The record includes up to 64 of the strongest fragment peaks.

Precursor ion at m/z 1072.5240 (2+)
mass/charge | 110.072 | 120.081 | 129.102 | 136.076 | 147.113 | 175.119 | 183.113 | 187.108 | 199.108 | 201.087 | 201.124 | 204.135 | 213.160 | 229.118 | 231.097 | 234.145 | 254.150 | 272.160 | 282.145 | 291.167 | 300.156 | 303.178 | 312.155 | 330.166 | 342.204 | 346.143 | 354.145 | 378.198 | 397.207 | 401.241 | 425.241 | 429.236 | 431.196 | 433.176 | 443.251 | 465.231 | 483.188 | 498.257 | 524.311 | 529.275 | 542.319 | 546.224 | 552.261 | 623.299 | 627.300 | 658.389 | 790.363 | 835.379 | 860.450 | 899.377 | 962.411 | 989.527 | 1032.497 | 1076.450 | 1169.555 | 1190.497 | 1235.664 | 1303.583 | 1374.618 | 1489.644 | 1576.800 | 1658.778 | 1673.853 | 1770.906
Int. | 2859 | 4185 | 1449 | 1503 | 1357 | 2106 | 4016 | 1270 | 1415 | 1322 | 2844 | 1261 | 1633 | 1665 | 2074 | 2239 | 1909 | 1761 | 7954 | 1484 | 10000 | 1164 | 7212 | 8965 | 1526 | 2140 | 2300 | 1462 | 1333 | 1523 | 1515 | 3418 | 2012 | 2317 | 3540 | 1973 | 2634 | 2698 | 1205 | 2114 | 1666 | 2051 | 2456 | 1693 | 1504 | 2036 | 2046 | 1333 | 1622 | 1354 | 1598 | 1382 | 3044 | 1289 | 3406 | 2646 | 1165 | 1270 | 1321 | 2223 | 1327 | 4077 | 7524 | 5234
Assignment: VTEVLIDAINNGDYETYSK
Confidence: 99%
PTMs: none
Calculated monoisotopic mass: 2143.0321 Da
Share of listed intensity explained: 43%
Bond coverage: 16 of 18
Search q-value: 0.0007
Source protein: calcium/calmodulin-dependent protein kinase (LOC118261989, A0A2H1VUL8)
Location: 395-413
Organism: Spodoptera frugiperda
Neutral mass: 2143.033 Da
Fragment assignments:
300.156	internal IDA
330.166	b(3)
312.155	b(3)-H2O
183.113	b(2)-H2O
443.251	internal TEVL
429.236	b(4)
201.124	b(2)
498.257	y(4)
1190.497	y(10)
234.145	y(2)
1489.644	y(13)
790.363	y(6)
542.319	b(5)
962.411	y(8)
342.204	internal EVL
401.241	a(4)
627.300	y(5)
136.076	immonium Y
129.102	y(1)-H2O
147.113	y(1)
397.207	y(3)
1374.618	y(12)
1076.450	y(9)
1303.583	y(11)
524.311	b(5)-H2O

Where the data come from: Organisms in this study: Spodoptera frugiperda and Trichoplusia ni. Conditions of this sample: strain: Sf21; material: cells; extract: tryptic peptides, high pH reversed-phase prefractionated; method: MaxQuant Andromeda peak list, HCD FTMS. enzyme=trypsin. Fragments with a clear isotope pattern were recalculated as singly charged ions.